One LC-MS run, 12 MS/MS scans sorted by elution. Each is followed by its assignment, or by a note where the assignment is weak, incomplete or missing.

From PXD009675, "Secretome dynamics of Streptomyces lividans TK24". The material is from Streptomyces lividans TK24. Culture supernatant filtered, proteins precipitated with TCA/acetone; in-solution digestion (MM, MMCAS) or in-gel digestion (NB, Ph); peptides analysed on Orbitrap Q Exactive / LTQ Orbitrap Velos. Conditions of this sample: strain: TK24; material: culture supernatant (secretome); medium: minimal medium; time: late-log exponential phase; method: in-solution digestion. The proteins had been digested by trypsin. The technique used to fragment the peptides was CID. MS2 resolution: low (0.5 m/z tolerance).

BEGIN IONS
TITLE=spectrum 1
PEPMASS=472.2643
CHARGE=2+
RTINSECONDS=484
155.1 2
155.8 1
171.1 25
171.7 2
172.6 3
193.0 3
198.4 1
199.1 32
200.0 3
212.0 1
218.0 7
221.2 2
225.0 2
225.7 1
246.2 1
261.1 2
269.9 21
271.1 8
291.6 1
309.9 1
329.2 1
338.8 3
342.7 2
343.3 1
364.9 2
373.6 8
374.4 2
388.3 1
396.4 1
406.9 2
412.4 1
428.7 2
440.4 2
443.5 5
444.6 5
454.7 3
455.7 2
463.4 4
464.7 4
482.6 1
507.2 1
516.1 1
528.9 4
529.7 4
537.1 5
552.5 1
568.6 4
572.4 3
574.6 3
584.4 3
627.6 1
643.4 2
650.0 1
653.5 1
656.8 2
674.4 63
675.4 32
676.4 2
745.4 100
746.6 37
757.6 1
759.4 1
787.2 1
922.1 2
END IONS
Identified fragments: 674.4 y7+, 745.4 y8+, 373.6 y8++, 199.1 b2+, 269.9 b3+, 171.1 a2+, 463.4 precursor-H2O++, 675.4 y7+ iso1, 746.6 y8+ iso1
Suggested sequence: VVAPANTSGK
Est. probability: 85%
Bonds covered: 2 of 9

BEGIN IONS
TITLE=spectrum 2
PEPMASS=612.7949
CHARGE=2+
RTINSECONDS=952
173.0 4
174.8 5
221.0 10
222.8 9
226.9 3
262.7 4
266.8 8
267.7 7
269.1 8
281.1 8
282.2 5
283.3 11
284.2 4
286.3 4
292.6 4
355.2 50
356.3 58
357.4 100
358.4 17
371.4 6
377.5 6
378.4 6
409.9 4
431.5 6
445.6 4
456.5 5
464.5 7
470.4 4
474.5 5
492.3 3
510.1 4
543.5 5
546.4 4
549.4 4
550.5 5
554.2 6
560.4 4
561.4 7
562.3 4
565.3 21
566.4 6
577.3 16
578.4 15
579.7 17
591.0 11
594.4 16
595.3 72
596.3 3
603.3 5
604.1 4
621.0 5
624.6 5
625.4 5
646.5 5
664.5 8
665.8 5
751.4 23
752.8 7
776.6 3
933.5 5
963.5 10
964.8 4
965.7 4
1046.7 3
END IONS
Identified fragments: 565.3 y5+, 664.5 y6+, 751.4 y7+, 561.4 b6+, 963.5 b10+, 646.5 y6-H2O+, 566.4 y5+ iso1
Suggested sequence: SLDSASVTSDSR
Est. probability: 90%
Bonds covered: 4 of 11

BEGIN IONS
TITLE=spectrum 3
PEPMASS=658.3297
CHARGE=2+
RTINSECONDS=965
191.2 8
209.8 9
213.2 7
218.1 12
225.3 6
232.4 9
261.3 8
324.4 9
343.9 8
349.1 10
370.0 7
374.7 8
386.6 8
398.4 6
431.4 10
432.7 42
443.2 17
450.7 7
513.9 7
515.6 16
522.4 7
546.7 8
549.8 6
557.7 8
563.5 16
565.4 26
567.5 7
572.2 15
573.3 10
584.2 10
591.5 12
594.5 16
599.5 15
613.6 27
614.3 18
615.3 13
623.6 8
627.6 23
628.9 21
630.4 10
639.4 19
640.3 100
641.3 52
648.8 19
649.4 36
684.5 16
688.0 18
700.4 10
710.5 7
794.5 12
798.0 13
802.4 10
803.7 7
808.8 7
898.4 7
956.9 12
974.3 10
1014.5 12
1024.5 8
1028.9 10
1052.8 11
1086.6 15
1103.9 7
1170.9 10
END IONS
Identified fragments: 261.3 y2+, 431.4 y4+, 802.4 y8+, 974.3 y10+, 213.2 b2+, 700.4 b7+, 649.4 precursor-H2O++
Suggested sequence: VLEDGDAGQAVNK
Est. probability: 90%
Bonds covered: 6 of 12

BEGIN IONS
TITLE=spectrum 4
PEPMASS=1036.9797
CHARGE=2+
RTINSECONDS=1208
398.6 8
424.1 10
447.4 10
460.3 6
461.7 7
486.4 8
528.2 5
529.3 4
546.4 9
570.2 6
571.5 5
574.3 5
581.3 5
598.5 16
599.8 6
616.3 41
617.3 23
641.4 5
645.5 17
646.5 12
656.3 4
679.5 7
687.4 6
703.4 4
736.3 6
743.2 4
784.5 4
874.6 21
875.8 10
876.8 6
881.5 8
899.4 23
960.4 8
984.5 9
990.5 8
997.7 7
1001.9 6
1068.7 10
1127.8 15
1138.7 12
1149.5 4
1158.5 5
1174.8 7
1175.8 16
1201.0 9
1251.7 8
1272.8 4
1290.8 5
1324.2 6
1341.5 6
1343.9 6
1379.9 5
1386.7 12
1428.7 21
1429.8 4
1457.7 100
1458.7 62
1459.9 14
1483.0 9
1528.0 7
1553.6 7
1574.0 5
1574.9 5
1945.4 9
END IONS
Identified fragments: 447.4 y4+, 546.4 y5+, 645.5 y6+, 874.6 y8+, 1174.8 y11+, 1457.7 y14+, 616.3 b6+, 784.5 b8+, 899.4 b9+, 1428.7 b14+, 1528.0 b15+, 598.5 b6-H2O+, 881.5 b9-H2O+, 875.8 y8+ iso1, 1429.8 b14+ iso1, 1458.7 y14+ iso1
Suggested sequence: KESGVDPADNADNDVVNSAR
Est. probability: 90%
Bonds covered: 7 of 19

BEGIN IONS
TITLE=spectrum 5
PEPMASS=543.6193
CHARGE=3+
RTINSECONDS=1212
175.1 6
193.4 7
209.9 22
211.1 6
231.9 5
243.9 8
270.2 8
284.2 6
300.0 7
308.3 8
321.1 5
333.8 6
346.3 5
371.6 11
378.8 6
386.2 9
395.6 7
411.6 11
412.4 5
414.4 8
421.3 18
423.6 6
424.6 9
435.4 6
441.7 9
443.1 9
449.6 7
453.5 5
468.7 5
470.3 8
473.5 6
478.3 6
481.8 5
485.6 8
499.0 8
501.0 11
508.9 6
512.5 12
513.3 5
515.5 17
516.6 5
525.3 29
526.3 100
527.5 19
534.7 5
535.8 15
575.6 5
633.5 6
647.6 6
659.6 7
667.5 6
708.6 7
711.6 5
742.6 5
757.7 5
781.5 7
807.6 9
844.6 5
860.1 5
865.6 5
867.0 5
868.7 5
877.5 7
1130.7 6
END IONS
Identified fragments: 175.1 y1+, 386.2 y4+, 443.1 y5+, 868.7 y9+, 470.3 y10++, 499.0 y11++, 485.6 b16+++
Suggested sequence: NGM[+15.9949]TRGGAGLVRGPGGR
Est. probability: 98%
Bonds covered: 6 of 16

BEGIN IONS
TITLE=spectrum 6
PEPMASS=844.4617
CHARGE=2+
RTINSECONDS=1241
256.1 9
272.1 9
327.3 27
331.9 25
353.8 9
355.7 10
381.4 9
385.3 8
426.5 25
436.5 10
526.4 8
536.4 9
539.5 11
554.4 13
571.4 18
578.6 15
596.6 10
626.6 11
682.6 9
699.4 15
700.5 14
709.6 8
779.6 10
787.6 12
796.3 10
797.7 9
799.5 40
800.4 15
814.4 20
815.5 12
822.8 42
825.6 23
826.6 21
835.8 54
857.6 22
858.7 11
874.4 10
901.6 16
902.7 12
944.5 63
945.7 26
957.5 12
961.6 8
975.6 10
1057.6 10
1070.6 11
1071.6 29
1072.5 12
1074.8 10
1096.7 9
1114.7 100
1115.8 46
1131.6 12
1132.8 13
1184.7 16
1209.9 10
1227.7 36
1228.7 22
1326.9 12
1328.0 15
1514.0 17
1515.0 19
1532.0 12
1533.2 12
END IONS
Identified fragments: 874.4 y8+, 961.6 y9+, 1074.8 y10+, 1131.6 y11+, 814.4 b9+, 1514.0 b16+, 571.4 y5-NH3+, 799.5 y7-H2O+, 1057.6 y10-NH3+, 1114.7 y11-NH3+, 1227.7 y12-NH3+, 256.1 b3-H2O+, 327.3 b4-H2O+, 539.5 b6-H2O+, 709.6 b8-H2O+, 944.5 y9-NH3+ or a11+, 835.8 precursor-H2O++, 800.4 y7-H2O+ iso1, 815.5 b9+ iso1, 1115.8 y11-NH3+ iso1, 1515.0 b16+ iso1
Suggested sequence: ATTAVIGLSGTQGAERR
Est. probability: 90%
Bonds covered: 5 of 16

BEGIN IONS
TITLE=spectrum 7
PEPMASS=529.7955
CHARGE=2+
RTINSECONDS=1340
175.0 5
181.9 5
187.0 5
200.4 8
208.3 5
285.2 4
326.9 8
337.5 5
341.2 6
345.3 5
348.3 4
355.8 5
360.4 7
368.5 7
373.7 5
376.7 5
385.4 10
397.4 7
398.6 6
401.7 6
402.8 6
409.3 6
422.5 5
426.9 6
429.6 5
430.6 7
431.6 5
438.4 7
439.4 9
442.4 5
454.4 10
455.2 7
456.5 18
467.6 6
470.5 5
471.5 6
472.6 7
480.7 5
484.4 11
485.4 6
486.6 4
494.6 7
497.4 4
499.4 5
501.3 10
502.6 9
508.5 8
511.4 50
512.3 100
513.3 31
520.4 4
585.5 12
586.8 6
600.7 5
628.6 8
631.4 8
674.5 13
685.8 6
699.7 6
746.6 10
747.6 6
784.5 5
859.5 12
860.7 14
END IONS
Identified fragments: 674.5 y6+, 385.4 b3+, 585.5 b5+, 368.5 b3-NH3+, 438.4 b4-H2O+, 439.4 b4-NH3+, 456.5 b4+ or y4-H2O+
Suggested sequence: RMPAETVVR
Est. probability: 40%
Other contenders: AQIDGITVGGK 15%

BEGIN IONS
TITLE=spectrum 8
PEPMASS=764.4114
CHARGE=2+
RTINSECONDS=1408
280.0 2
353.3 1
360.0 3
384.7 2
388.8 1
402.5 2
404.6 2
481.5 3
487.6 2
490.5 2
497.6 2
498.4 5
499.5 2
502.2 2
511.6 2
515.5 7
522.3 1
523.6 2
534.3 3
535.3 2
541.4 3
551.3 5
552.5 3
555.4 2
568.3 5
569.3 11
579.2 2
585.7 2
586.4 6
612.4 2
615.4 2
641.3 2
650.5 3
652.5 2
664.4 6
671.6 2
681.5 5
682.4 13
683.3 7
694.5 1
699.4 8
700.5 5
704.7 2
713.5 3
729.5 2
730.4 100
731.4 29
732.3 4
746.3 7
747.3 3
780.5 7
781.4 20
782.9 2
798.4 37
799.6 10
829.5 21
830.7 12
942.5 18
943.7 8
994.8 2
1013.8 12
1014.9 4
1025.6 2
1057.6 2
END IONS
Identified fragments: 534.3 y5+, 730.4 y7+, 829.5 y8+, 942.5 y9+, 1013.8 y10+, 586.4 b6+, 699.4 b7+, 798.4 b8+, 713.5 y7-NH3+, 568.3 b6-H2O+, 569.3 b6-NH3+, 681.5 b7-H2O+, 682.4 b7-NH3+, 780.5 b8-H2O+, 781.4 b8-NH3+, 535.3 y5+ iso1, 683.3 b7-NH3+ iso1, 700.5 b7+ iso1, 731.4 y7+ iso1, 799.6 b8+ iso1, 830.7 y8+ iso1, 943.7 y9+ iso1, 1014.9 y10+ iso1
Suggested sequence: SAENLALVPVSGTNR
Est. probability: 90%
Bonds covered: 5 of 14

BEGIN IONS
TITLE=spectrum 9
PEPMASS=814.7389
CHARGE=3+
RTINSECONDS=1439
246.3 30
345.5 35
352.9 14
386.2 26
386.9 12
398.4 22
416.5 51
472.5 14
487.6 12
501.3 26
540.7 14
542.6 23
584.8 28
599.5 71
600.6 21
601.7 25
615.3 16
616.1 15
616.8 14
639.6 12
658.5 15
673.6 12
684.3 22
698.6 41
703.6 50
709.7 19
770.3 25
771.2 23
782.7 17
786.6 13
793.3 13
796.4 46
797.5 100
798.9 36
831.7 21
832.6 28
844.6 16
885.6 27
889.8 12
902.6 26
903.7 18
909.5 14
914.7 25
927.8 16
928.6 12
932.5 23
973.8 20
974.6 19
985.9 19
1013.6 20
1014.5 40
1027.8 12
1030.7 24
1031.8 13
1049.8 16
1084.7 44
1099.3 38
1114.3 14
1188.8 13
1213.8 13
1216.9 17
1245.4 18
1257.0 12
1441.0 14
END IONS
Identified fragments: 246.3 y2+, 345.5 y3+, 416.5 y4+, 703.6 y7+, 831.7 y8+, 902.6 y9+, 973.8 y10+, 1030.7 y11+, 1188.8 y13+, 615.3 b7+, 885.6 b10+, 1099.3 b25++, 599.5 y6-NH3+, 786.6 a9+, 398.4 b5-H2O+ or y4-H2O+, 487.6 y5+ or y10++, 797.5 b19-H2O++ or b9-NH3+, 1014.5 y22++ or b23++, 1049.8 b24++ or y23++, 600.6 y6-NH3+ iso1, 903.7 y9+ iso1, 1031.8 y11+ iso1
Suggested sequence: DSAAAAQQAAVAAQASGAAQSEAAVAR
Est. probability: 99%
Bonds covered: 11 of 26

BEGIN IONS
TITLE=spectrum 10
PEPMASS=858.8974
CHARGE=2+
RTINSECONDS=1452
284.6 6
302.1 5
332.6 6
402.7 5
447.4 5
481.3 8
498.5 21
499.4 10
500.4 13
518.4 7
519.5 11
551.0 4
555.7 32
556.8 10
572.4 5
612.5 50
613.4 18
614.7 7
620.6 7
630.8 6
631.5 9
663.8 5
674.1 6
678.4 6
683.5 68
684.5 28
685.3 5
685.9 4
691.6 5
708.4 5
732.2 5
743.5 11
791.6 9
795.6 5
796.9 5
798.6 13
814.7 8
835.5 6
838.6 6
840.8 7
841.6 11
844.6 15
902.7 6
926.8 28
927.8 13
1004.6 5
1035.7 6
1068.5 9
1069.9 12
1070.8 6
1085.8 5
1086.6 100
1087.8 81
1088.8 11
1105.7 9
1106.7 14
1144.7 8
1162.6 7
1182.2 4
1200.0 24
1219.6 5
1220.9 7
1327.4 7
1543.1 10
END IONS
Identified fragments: 498.5 y4+, 555.7 y5+, 612.5 y6+, 683.5 y7+, 798.6 y8+, 926.8 y10+, 1086.6 y11+, 1200.0 y12+, 447.4 b4+, 518.4 b5+, 631.5 b6+, 791.6 b7+, 1105.7 b11+, 1162.6 b12+, 1219.6 b13+, 1543.1 b16+, 838.6 y9-NH3+, 1069.9 y11-NH3+, 500.4 b5-H2O+, 844.6 b8-H2O+, 1144.7 b12-H2O+, 556.8 y5+ iso1, 684.5 y7+ iso1, 927.8 y10+ iso1, 1070.8 y11-NH3+ iso1, 1087.8 y11+ iso1
Suggested sequence: TDDDAIC[+57.0215]AGDAGGPLLR
Est. probability: 99%
Bonds covered: 10 of 16

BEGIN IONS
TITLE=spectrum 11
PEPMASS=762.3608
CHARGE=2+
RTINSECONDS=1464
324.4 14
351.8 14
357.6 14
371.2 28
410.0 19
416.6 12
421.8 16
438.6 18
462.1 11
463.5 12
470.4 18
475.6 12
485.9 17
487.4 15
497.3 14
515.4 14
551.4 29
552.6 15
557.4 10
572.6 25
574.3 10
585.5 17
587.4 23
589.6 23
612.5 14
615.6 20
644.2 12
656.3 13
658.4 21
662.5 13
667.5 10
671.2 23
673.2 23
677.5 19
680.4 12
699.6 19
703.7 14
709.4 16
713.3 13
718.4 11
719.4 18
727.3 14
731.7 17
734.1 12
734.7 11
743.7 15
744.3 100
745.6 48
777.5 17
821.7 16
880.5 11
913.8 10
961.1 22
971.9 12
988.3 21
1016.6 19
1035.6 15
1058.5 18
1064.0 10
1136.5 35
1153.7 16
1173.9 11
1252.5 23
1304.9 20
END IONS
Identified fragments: 371.2 y3+, 470.4 y4+, 585.5 y5+, 713.3 y6+, 1058.5 y9+, 1136.5 b10-NH3+
Suggested sequence: FGFNDETQDVPVR
Est. probability: 90%
Bonds covered: 5 of 12

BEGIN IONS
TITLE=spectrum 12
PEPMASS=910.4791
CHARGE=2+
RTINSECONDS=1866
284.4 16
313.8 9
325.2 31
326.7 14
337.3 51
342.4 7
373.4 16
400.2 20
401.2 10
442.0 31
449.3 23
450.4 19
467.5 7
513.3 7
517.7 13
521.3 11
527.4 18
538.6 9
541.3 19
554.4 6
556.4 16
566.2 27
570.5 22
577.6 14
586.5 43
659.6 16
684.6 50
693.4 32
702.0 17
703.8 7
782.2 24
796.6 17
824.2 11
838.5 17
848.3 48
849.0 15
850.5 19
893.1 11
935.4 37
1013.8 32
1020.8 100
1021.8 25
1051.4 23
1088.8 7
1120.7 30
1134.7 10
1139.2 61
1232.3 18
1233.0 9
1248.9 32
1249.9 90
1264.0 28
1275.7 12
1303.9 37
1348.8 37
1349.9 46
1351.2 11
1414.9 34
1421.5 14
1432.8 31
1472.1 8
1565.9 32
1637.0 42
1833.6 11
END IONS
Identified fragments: 517.7 y5+, 1020.8 y10+, 1248.9 y12+, 1349.9 y13+, 400.2 b5+, 1233.0 b13+, 1303.9 b14+, 1432.8 b15+, 570.5 y6-H2O+, 684.6 y7-NH3+, 554.4 b7-H2O+, 1414.9 b15-H2O+, 1472.1 b16-H2O+, 659.6 a8+, 1275.7 a14+, 1021.8 y10+ iso1
Suggested sequence: ALAGSATDIDGFLAEGLAK
Est. probability: 90%
Bonds covered: 7 of 18